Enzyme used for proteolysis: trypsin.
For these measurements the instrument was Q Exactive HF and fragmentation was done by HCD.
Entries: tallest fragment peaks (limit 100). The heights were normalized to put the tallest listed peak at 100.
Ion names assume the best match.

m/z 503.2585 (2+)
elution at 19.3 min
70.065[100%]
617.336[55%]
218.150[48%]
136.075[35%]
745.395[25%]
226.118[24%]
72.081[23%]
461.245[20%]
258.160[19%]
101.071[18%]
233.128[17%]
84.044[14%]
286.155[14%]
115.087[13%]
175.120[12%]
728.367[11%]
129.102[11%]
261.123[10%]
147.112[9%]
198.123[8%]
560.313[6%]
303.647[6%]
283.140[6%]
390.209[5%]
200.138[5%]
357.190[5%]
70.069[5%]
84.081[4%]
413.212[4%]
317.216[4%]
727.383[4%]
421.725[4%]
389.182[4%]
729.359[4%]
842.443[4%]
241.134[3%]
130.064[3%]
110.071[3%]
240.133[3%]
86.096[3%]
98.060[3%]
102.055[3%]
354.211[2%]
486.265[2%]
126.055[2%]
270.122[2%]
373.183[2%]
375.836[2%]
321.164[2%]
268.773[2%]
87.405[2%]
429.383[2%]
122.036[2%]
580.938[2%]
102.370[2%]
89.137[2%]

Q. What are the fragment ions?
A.
- 175.120: y1 +R
- 390.209: y3 +SQ
- 461.245: y4 +A
- 560.313: y5 +V
- 617.336: y6 +G
- 745.395: y7 +Q
- 842.443: y8 +P
- 421.725: y8^2
- 261.123: b2 +YP
- 389.182: b3 +Q
- 286.155: y2-NH3
- 373.183: y3-NH3
- 727.383: y7-H2O
- 728.367: y7-NH3
- 413.212: y8-NH3^2
- 233.128: a2
- 198.123: internal-PQ-CO
- 226.118: internal-PQ
- 283.140: internal-PQG
- 70.065: Imm-P
- 72.081: Imm-V
- 84.044: Imm-Q-NH3
- 101.071: Imm-Q
- 136.075: Imm-Y

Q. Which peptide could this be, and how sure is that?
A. YPQGVASQR, 99%

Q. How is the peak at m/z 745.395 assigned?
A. Peak at m/z 745.395, assigned y7: the last 7 residues (QGVASQR), charge 1+.

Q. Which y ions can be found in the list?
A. y1, y3, y4, y5, y6, y7 and y8.